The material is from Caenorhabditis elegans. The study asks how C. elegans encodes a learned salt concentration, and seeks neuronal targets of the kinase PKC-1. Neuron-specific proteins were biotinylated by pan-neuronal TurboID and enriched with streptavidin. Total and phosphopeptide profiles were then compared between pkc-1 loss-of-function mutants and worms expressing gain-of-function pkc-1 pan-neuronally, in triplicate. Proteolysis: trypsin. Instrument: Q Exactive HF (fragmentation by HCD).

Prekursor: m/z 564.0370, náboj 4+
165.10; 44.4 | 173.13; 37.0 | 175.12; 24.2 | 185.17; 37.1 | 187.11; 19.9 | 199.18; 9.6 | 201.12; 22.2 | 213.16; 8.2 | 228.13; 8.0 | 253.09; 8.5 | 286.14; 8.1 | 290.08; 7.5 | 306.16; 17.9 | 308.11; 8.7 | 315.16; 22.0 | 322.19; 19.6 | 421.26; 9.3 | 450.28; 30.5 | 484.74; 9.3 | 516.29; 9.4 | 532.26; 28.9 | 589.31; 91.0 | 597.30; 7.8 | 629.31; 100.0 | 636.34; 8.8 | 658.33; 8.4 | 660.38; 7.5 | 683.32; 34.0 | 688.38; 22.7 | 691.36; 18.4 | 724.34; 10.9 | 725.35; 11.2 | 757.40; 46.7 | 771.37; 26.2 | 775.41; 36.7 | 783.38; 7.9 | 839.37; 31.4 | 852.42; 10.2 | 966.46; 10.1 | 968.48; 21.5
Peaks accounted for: 589.31 -> b5 | 757.40 -> b7-H2O | 775.41 -> b7 | 683.32 -> y12²⁺ | 450.28 -> y3 | 688.38 -> b6 | 852.42 -> y7 | 966.46 -> y8 | 636.34 -> y5 | 286.14 -> int LGD | 783.38 -> y14²⁺ | 597.30 -> y10²⁺ | 660.38 -> a6
Top candidate: GRVFEVSLGDLNNSEADFRK
Probability correct: 90%
PTMs: none
Formula: C97H153N29O33
Theoretical neutral mass: 2252.1186 Da
Explained intensity: 36%
Backbone bonds with an ion: 9 of 19
From protein: Small ribosomal subunit protein eS1 (rps-3A, P48154)
Organism: Caenorhabditis elegans
Measured neutral mass: 2252.119 Da